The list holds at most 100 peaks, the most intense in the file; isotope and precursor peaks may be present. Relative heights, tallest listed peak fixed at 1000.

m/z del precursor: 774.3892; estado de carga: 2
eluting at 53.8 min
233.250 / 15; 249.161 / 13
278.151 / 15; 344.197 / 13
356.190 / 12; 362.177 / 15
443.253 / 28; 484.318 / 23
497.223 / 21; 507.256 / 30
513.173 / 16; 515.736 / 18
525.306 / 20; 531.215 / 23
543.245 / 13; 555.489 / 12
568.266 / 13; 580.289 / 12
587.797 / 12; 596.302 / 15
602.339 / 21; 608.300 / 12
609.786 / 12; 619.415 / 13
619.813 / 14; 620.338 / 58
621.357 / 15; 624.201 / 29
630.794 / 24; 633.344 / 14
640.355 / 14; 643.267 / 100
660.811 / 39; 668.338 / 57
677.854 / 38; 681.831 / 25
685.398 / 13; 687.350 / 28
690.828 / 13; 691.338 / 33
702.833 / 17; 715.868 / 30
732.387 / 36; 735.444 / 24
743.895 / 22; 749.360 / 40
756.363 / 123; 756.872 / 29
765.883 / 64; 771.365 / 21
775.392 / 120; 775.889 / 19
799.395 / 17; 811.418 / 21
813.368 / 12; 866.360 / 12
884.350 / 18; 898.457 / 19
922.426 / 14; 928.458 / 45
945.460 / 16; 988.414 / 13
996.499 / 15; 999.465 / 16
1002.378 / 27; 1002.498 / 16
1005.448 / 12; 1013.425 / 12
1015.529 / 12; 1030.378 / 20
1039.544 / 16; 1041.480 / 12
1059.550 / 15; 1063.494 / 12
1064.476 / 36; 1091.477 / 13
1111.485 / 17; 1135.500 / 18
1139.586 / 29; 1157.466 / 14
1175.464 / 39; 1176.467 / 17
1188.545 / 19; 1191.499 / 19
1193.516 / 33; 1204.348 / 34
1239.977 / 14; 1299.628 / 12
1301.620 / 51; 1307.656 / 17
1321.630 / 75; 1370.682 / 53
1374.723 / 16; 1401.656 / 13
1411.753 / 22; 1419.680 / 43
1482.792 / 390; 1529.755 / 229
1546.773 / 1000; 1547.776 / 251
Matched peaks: b4 484.318 | y4 507.256 | y5 620.338 | parent-NH3²⁺ 765.883 | b7 928.458 | y8 1064.476 | b9 1188.545 | y9 1193.516 | y10 1321.630 | b11 1401.656 | parent 1547.776
Interpretation: LLKEYQELM[+15.9949]NVK + an aluminium ion in place of three protons (+23.958 Da) (site open)
Assignment confidence: tentative, 40%

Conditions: Material from Homo sapiens was analysed. Experimental condition: material: esophageal biopsy. Enzymatic digestion was performed using trypsin. The measurements were made on timsTOF Pro 2.